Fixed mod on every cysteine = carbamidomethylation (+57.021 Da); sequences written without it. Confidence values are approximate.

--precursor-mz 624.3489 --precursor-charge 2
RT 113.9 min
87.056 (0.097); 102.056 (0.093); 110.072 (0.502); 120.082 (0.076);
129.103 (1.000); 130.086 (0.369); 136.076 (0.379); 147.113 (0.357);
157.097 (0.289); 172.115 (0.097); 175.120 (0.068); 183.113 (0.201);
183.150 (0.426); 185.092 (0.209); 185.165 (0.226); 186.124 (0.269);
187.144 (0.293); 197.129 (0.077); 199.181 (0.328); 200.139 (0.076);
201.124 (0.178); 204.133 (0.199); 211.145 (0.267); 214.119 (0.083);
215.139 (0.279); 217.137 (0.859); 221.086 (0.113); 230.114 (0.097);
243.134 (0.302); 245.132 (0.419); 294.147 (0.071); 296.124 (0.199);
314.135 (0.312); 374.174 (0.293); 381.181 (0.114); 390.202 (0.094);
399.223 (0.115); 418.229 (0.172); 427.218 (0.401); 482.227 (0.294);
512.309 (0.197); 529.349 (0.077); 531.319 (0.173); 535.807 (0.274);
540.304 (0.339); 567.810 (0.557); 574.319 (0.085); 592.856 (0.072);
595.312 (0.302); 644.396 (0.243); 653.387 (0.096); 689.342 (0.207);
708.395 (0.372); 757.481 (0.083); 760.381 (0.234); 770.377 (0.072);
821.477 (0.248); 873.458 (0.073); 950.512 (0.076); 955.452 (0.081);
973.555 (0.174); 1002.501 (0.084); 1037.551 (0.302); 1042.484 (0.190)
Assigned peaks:
* 102.056 = immonium E
* 129.103 = y1-H2O
* 130.086 = y1-NH3
* 147.113 = y1
* 183.150 = a2
* 211.145 = b2
* 294.147 = y2
* 296.124 = PSE-H2O internal
* 314.135 = PSE internal
* 381.181 = y3
* 399.223 = a4
* 418.229 = y4-CH4SO
* 427.218 = b4
* 482.227 = y4
* 512.309 = a5
* 535.807 = y10-CH4SO++
* 540.304 = b5
* 567.810 = y10++
* 595.312 = y5
* 644.396 = y6-CH4SO
* 653.387 = b6
* 708.395 = y6
* 757.481 = y7-CH4SO
* 821.477 = y7
* 950.512 = y8
* 973.555 = y9-CH4SO
* 1037.551 = y9
Putative peptide: LPSEIIITSM[Oxidation]K, near certain, 99%
Modified residues: oxidation on M10
Precursor error: -0.8 ppm
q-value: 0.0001
Residues the ladder does not order: none

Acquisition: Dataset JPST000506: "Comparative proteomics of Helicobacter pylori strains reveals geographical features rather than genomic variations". Recorded for this sample: organism: Helicobacter pylori. Enzyme used for proteolysis: trypsin.